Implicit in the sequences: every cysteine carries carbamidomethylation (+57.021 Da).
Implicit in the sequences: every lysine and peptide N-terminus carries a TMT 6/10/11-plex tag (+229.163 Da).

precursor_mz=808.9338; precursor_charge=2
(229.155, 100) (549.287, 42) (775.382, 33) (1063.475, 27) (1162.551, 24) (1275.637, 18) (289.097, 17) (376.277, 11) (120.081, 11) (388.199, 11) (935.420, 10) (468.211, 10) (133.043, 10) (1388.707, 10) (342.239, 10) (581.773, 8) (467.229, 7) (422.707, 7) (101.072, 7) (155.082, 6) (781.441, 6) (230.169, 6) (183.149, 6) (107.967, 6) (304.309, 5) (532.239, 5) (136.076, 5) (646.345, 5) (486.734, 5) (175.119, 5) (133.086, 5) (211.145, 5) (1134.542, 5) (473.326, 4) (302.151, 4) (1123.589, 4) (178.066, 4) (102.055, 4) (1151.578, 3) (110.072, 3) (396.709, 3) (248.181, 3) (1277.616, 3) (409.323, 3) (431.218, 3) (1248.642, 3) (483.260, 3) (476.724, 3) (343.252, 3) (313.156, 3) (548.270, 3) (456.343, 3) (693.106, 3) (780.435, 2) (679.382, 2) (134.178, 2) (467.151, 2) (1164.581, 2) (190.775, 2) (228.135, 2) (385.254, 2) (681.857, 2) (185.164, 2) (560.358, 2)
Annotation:
m/z 229.155: y2
m/z 342.239: y3
m/z 549.287: b3
m/z 646.345: b4
m/z 775.382: b5
m/z 935.420: b6
m/z 1063.475: b7
m/z 1162.551: b8
m/z 1275.637: b9
m/z 1388.707: b10
m/z 211.145: y2-H2O
m/z 1134.542: a8
m/z 228.135: int. QV
m/z 289.097: int. CQ
m/z 101.072: imm. Q
m/z 102.055: imm. E
m/z 120.081: imm. F
m/z 133.043: imm. C(cam)
m/z 230.169: whole tag
Rank 1: FGDPECQVILPL
How sure: 99%
Alternative assignments: -
PTMs: only the fixed ones
Error: +3.0 ppm
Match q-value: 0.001
Protein match: Trifunctional purine biosynthetic protein adenosine-3 (Gart, A6JLG8)
Residues: 293-304
Observed mass: 1615.853 Da
Order taken from the database: F1-D3, P11-L12

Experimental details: The sample originates from Rattus norvegicus. Conditions of this sample: material: adenohypophysis; multiplexed conditions: negative control and GnRH (gonadorelin) treated. Protein cleavage by trypsin. Spectra from Q Exactive HF, fragmentation method HCD.